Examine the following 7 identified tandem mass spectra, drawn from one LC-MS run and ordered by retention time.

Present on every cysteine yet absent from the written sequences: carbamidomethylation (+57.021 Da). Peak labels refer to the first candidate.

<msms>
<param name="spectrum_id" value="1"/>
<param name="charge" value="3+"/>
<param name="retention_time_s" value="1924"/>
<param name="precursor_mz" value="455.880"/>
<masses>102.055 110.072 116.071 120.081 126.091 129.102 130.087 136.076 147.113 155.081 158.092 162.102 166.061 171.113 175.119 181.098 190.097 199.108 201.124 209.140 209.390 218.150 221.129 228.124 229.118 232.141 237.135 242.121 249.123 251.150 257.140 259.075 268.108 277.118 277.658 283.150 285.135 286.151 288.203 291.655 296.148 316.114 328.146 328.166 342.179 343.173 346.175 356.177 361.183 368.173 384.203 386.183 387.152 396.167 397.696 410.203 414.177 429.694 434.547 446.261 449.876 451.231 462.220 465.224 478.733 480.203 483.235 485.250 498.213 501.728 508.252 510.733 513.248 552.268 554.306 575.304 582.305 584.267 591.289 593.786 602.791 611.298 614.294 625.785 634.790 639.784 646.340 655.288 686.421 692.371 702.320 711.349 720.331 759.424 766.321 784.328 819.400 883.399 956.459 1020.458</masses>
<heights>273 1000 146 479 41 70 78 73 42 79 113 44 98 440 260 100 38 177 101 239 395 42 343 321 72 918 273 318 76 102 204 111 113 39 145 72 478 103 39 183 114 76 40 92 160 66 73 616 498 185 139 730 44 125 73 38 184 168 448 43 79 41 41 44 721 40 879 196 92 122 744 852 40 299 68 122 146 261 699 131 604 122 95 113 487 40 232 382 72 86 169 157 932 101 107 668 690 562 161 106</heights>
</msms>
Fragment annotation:
102.06: imm E
110.07: imm H
120.08: imm F
158.09: y1-NH3
171.11: a2
175.12: y1
181.10: y3++
199.11: b2
201.12: internal-VE-CO
209.14: internal-HV-CO
221.13: internal-TF-CO
229.12: internal-VE
232.14: y2
237.14: internal-HV
242.12: b4++
249.12: internal-TF
257.14: internal-FH-CO
277.12: internal-FE
285.14: internal-FH
291.66: b5++
296.15: y5-CH4SO++
328.15: y5++
328.17: b3-H2O
343.17: y3-H2O
346.18: b3
356.18: b6++
361.18: y3
368.17: internal-TFH-H2O
384.20: internal-FHV
386.18: internal-TFH
429.69: b7++
434.55: prec-CH4SO+++
449.88: prec-H2O+++
465.22: b4-H2O
478.73: y8-CH4SO++
483.24: b4
485.25: internal-TFHV
501.73: y8-H2O++
508.25: y4
510.73: y8++
513.25: internal-FHVE
552.27: y9-CH4SO++
554.31: a5
582.31: b5
584.27: y9++
591.29: y5-CH4SO
602.79: y10-CH4SO++
625.79: y10-H2O++
634.79: y10++
655.29: y5
711.35: b6
720.33: y6-CH4SO
766.32: y6-H2O
784.33: y6
819.40: y7-CH4SO
883.40: y7
956.46: y8-CH4SO
1020.46: y8
Best candidate: PTFHVEM(ox)FEGR
Posterior probability: 99%
Elemental formula: C61H88N16O18S; Calculated mass: 1364.6183 Da; Backbone bonds with an ion: 10 of 10; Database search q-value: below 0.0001; Species: Cupriavidus necator; Observed mass: 1364.618 Da

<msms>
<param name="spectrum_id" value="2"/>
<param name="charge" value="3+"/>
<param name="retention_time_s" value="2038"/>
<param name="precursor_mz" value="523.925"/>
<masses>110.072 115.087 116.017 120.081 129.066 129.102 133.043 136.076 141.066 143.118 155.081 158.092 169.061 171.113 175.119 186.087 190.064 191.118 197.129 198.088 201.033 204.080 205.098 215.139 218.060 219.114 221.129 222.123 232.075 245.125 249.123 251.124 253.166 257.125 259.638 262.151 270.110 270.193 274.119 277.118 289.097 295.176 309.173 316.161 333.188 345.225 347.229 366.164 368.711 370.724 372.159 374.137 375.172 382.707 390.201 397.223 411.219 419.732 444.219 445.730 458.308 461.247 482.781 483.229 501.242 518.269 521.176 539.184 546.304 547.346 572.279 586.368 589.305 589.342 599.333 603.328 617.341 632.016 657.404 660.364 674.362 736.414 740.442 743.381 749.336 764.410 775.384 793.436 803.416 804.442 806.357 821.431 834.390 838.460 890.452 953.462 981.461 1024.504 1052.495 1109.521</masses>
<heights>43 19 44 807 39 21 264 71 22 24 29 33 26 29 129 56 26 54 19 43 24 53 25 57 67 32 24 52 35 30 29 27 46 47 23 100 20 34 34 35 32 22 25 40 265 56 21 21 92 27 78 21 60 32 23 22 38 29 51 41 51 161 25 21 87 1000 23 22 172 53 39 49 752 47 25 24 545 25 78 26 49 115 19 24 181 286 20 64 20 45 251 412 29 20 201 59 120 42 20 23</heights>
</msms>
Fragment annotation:
120.08: imm F
129.07: internal-AG
133.04: imm C(cam)
158.09: y1-NH3
175.12: y1
186.09: internal-GQ
190.06: internal-GC-CO
191.12: internal-AF-CO
204.08: internal-CA-CO
205.10: internal-FG
218.06: internal-GC
219.11: internal-AF
222.12: y4-H2O++
232.08: internal-CA
245.13: y2-NH3
249.12: internal-FE-CO
251.12: y5-NH3++
253.17: b2-NH3
257.13: internal-AGQ
259.64: y5++
262.15: y2
270.19: b2
277.12: internal-FE
289.10: internal-GCA
309.17: b5++
316.16: y3-NH3
333.19: y3
366.16: y7-H2O++
375.17: y7++
382.71: b6++
411.22: b7++
444.22: y4-NH3
461.25: y4
501.24: y5-NH3
518.27: y5
546.30: b4
572.28: y6-NH3
589.31: y6
589.34: a5
599.33: b5-H2O
617.34: b5
736.41: a6
749.34: y7
764.41: b6
793.44: a7
803.42: b7-H2O
806.36: y8
821.43: b7
953.46: a8
981.46: b8
1024.50: a9
1052.50: b9
1109.52: b10
Best candidate: LRFEAFGCAGQASR
Posterior probability: 99%
Elemental formula: C67H104N22O20S; Calculated mass: 1568.7518 Da; Backbone bonds with an ion: 11 of 13; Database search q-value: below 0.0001; Species: Cupriavidus necator; Observed mass: 1568.753 Da
Likely co-fragmented peptide: EIM(ox)AQLGIR (2+), giving y3 345.23, y4 458.31, y5 586.37, y6 657.40, y7 804.44

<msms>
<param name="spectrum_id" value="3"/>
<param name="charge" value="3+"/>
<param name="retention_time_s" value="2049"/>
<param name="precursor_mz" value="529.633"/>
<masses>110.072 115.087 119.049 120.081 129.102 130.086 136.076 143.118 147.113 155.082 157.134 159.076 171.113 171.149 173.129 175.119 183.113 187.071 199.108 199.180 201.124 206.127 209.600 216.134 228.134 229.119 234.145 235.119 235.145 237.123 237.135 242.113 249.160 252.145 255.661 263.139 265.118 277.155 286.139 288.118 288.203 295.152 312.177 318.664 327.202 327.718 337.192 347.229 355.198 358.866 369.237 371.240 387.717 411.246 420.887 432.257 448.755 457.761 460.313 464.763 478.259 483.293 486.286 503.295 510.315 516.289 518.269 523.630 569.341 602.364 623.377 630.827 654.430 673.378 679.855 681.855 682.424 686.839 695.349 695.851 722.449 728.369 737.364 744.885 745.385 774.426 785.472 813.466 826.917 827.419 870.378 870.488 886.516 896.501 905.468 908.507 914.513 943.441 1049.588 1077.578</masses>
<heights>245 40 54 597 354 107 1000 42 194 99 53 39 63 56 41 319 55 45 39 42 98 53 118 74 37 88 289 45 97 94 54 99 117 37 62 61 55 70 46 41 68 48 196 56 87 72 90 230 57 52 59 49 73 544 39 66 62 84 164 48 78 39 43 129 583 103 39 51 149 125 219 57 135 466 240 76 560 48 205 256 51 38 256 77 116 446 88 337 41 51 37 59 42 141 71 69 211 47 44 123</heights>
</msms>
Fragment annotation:
110.07: imm H
136.08: imm Y
171.11: internal-PT-CO
175.12: y1
199.11: internal-PT
206.13: y3++
235.15: internal-YV-CO
237.12: internal-TY-CO
237.14: internal-VH
255.66: y4++
263.14: internal-YV
265.12: internal-TY
295.15: y2-NH3
312.18: y2
337.19: y5++
371.24: b3
387.72: y6++
411.25: y3
448.76: b8-H2O++
457.76: b8++
510.32: y4
523.63: prec-H2O+++
569.34: b5
654.43: a6
673.38: y5
682.42: b6
774.43: y6
785.47: a7
813.47: b7
886.52: a8
896.50: b8-H2O
905.47: y7
914.51: b8
1049.59: a9
1077.58: b9
Best candidate: LTRPTLMTYVVHR
Posterior probability: 99%
Elemental formula: C71H119N21O18S; Calculated mass: 1585.8763 Da; Backbone bonds with an ion: 9 of 12; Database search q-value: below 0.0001; Species: Cupriavidus necator; Observed mass: 1585.877 Da

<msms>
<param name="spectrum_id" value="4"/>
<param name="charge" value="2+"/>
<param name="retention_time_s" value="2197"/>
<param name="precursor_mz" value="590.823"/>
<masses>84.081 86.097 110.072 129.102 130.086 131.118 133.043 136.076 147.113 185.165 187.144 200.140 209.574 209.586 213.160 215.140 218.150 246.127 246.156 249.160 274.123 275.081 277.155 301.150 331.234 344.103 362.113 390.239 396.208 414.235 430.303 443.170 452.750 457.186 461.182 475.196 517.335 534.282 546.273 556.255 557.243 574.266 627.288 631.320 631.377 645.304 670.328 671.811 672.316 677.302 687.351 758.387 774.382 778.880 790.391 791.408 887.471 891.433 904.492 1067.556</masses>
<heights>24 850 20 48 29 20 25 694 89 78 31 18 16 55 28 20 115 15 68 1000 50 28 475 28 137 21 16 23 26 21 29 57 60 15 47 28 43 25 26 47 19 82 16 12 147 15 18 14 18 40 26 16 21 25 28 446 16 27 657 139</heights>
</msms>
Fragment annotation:
84.08: imm K-NH3
86.10: imm L/I
129.10: y1-H2O
130.09: y1-NH3
133.04: imm C(cam)
136.08: imm Y
147.11: y1
185.17: internal-VI-CO
200.14: y2-H2O
213.16: internal-VI
218.15: y2
246.13: internal-LC-CO
249.16: a2
274.12: internal-LC
275.08: internal-CN
277.16: b2
301.15: internal-NSV
331.23: y3
344.10: internal-CNS-H2O
362.11: internal-CNS
390.24: b3
396.21: y7++
414.24: internal-NSVI
430.30: y4
452.75: y8++
461.18: internal-CNSV
475.20: internal-LCNS
517.34: y5
534.28: y9++
631.38: y6
774.38: y7-NH3
791.41: y7
887.47: y8-NH3
904.49: y8
1067.56: y9
Best candidate: IYLCNSVIAK
Posterior probability: 99%
Elemental formula: C53H89N13O15S; Calculated mass: 1179.6322 Da; Backbone bonds with an ion: 9 of 9; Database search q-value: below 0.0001; Species: Cupriavidus necator; Observed mass: 1179.631 Da

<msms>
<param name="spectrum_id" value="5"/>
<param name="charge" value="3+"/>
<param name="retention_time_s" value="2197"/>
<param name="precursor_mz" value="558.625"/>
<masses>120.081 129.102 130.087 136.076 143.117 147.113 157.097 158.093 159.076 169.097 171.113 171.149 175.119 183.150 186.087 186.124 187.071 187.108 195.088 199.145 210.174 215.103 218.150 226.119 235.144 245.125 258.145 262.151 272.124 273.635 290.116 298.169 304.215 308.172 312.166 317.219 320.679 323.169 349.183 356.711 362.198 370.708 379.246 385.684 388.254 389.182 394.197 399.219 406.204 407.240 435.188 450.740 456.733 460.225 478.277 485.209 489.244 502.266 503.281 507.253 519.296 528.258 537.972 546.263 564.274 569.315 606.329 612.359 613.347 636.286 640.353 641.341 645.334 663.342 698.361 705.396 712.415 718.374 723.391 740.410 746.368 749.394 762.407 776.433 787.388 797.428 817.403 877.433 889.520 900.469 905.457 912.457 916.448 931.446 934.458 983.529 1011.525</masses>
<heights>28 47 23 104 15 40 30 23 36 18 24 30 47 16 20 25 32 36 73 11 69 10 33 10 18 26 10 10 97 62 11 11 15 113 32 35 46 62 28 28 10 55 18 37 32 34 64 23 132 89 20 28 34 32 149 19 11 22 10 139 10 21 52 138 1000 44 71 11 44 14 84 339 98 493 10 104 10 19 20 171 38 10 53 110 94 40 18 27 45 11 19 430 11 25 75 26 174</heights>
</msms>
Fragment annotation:
129.10: internal-VG-CO
136.08: imm Y
143.12: internal-VA-CO
157.10: internal-VG
158.09: y1-NH3
159.08: internal-GT
171.11: internal-VA
171.15: internal-VV-CO
175.12: y1
187.11: internal-DV-CO
195.09: b2
199.15: internal-VV
215.10: internal-DV
245.13: y2-NH3
258.15: internal-VGT
262.15: y2
272.12: internal-VGD
273.64: y6-H2O++
308.17: b3
312.17: b6-H2O++
323.17: y7-H2O++
349.18: y3
370.71: b7++
379.25: a4
389.18: y4-NH3
399.22: b8++
406.20: y4
407.24: b4
435.19: internal-YVGD
456.73: b9++
478.28: b5
489.24: y5-H2O
507.25: y5
546.26: y6-H2O
564.27: y6
613.35: a6
641.34: b6
645.33: y7-H2O
663.34: y7
712.42: a7
740.41: b7
762.41: y8
797.43: b8
877.43: y9
912.46: b9
916.45: y10-H2O
934.46: y10
983.53: a10
1011.53: b10
Best candidate: GHLVAYVGDVVGTGSSR
Posterior probability: 99%
Elemental formula: C72H116N22O24; Calculated mass: 1672.8533 Da; Backbone bonds with an ion: 15 of 16; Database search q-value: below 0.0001; Species: Cupriavidus necator; Observed mass: 1672.853 Da

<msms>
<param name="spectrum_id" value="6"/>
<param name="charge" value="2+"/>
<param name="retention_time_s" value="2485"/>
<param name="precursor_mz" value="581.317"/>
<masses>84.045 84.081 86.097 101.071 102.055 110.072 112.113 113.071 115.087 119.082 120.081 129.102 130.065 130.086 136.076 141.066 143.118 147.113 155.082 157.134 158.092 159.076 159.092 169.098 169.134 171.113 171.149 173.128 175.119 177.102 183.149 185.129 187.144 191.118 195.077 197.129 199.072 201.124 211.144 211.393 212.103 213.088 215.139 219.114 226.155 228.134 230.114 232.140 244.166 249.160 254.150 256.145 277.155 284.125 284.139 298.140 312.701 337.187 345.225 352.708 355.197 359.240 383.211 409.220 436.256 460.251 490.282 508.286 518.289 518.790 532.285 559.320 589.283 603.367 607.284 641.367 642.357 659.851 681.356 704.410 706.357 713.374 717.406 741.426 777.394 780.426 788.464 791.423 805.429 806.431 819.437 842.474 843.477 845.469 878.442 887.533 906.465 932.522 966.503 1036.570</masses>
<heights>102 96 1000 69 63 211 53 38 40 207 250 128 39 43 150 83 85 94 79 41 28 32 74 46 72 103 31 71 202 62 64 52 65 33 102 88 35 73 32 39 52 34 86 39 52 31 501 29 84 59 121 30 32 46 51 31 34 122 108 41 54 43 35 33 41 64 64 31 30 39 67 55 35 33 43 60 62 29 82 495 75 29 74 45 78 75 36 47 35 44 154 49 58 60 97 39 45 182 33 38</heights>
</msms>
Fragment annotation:
84.05: imm Q-NH3
86.10: imm L/I
101.07: imm Q
120.08: imm F
158.09: y1-NH3
175.12: y1
212.10: b2-H2O
213.09: b2-NH3
230.11: b2
352.71: y6++
409.22: y3
490.28: y4-H2O
508.29: y4
704.41: y6
819.44: y7
932.52: y8
Best candidate: TQIDPVVSFR
Posterior probability: 99%
Elemental formula: C52H84N14O16; Calculated mass: 1160.6190 Da; Backbone bonds with an ion: 6 of 9; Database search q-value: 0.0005; Species: Cupriavidus necator; Observed mass: 1160.619 Da

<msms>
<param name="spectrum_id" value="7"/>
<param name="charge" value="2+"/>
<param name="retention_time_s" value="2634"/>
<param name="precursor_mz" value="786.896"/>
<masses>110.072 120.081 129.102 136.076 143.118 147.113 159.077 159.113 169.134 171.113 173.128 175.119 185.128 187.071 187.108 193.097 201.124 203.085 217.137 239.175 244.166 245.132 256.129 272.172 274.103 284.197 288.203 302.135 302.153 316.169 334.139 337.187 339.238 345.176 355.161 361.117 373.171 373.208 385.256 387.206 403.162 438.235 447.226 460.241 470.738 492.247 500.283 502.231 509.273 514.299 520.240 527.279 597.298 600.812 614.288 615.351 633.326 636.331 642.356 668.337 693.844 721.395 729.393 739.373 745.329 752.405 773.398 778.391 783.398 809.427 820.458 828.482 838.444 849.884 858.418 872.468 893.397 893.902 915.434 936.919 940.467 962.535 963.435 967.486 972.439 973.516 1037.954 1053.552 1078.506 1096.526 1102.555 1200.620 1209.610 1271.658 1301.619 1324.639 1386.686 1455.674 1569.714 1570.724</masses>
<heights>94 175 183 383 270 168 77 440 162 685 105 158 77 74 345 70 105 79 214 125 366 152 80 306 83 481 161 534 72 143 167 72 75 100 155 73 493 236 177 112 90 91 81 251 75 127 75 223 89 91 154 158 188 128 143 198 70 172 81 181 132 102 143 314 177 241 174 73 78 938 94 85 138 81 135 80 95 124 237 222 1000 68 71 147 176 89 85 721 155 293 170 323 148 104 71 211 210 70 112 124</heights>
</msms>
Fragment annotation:
110.07: imm H
120.08: imm F
159.08: internal-DA-CO
159.11: a2
175.12: y1
187.07: internal-DA
187.11: b2
217.14: internal-LM-CO
245.13: internal-LM
272.17: y2
302.14: b3
302.15: internal-LMG
334.14: internal-DAF
345.18: a4
355.16: b4-H2O
373.17: b4
385.26: y3
447.23: internal-DAFL
470.74: y8++
492.25: a5
502.23: b5-H2O
514.30: y4
520.24: b5
527.28: y9++
600.81: y10++
615.35: y5
633.33: b6
636.33: y11++
693.84: y12++
752.41: y6
809.43: y7
940.47: y8
1053.55: y9
1200.62: y10
1271.66: y11
1301.62: b12
1386.69: y12
Best candidate: SVDAFLMGHTELPR
Posterior probability: 99%
Elemental formula: C69H109N19O21S; Calculated mass: 1571.7766 Da; Backbone bonds with an ion: 12 of 13; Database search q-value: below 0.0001; Species: Cupriavidus necator; Observed mass: 1571.777 Da
Likely co-fragmented peptide: VALMASSEGGMDIEEVAAHSPEK (3+), giving y1 147.11, b2 171.11, b3 284.20, y3 373.21, y4 460.24, y5 597.30, y6 668.34, y7 739.37, y8 838.44, y9 967.49, y10 1096.53, y11 1209.61, y12 1324.64, y13 1455.67, y15 1569.71

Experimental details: Sample origin: Cupriavidus necator H16. The study asks how the chemolithoautotroph Cupriavidus necator H16 allocates its proteome across growth conditions. Cells were grown in chemostats limited by fructose, formate, succinate or ammonium, with the dilution (growth) rate raised stepwise from 0.05 to 0.25 per hour. Steady-state proteomes were quantified label-free and used to constrain a resource balance analysis model. The sample: strain: H16 (DSM 428); genome: GCA_000009285.2; material: whole cells; setting: chemostat steady state; medium: minimal medium, ammonium limitation (fructose carbon source); dilution rate: 0.20 per hour. The proteins had been digested by trypsin. Instrument: Q Exactive HF (fragmentation by HCD).